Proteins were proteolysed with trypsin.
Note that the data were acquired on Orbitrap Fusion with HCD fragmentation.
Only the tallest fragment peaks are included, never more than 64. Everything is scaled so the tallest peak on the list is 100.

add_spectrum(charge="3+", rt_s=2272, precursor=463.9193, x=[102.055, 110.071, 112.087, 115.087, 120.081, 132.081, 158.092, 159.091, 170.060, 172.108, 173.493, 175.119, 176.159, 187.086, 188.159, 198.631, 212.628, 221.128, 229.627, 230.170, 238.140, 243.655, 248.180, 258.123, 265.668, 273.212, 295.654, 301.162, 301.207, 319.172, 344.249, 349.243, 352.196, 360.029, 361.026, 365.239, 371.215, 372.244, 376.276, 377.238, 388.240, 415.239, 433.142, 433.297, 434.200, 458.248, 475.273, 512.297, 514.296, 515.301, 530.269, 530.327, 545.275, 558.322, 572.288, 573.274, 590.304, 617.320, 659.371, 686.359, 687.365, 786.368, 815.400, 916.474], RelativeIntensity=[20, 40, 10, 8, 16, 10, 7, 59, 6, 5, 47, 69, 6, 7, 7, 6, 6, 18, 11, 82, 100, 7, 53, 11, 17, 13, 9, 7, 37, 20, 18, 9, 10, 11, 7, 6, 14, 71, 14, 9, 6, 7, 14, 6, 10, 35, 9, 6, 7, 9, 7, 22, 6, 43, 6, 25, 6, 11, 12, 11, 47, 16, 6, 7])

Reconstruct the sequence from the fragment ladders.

With a charge of 3+, the precursor at m/z 463.9193 amounts to 1388.736 Da as a neutral molecule.

Here is the y series, read from the C-terminus and starting from water plus a proton (19.018):
y1 175.119: +156.101 = R
y3 388.240: +213.121 = possibly G + R, or N + V
y4 475.273: +87.033 = S
y5 590.304: +115.031 = D
Last y ion to MH+: 799.44 = an unread stretch

b series | from N-terminus | start H+ (1.007):
b1 301.207: +300.200 = A with the terminal +229.16
b2 372.244: +71.037 = A
b3 558.322: +186.078 = W
b4 687.365: +129.043 = E

Across the two ladders, b 687.365 to the complement of y 590.304: 113.08 = L/I

Combined: (tmt)-AAWELDS<213.121>R. These steps give only the mass of each gap. L = Leu or Ile.

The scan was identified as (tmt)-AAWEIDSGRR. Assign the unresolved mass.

GR weighs 213.123, for the gap of 213.121.
Calculated mass 1388.736 Da; observed 1388.736 Da.

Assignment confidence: 99%
Explained peaks: 102.055: Imm-E; 112.087: Imm-R-NH3; 158.092: y1-NH3; 159.091: Imm-W; 175.119: y1; 229.627: y4-NH3^2; 230.170: intact tag; 238.140: y4^2; 258.123: int. AW; 273.212: a1; 295.654: y5^2; 301.162: int. SGR; 301.207: b1; 344.249: a2; 352.196: y6^2; 371.215: y3-NH3; 372.244: b2; 388.240: y3; 458.248: precursor-NH3^3; 475.273: y4; 530.327: a3; 545.275: y9^2; 558.322: b3; 572.288: y5-H2O; 573.274: y5-NH3; 590.304: y5; 659.371: a4; 686.359: y6-NH3; 687.365: b4; 815.400: y7-NH3